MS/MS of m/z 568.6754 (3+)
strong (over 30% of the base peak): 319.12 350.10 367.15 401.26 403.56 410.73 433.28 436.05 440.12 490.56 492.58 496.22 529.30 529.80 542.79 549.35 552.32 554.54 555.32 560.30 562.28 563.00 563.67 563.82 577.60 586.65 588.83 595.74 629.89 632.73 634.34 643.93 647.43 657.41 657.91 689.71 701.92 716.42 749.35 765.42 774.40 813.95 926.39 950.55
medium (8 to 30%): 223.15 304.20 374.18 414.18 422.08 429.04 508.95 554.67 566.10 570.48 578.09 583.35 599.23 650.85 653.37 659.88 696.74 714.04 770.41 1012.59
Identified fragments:
| m/z | ion |
|---|---|
| 647.43 | y5 |
| 657.41 | y11(2+) |
| 529.30 | b9(2+) |
| 374.18 | b3-NH3 |
| 650.85 | b11-NH3(2+) |
| 563.00 | prec-NH3(3+) |
| 657.91 | y11(2+) M+1 |
First choice: AYRPIRKGDIFLVR (toss-up, 60%)

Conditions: Organism of origin: Mus musculus. The workflow contained no protease digestion step. Which instrument? timsTOF HT.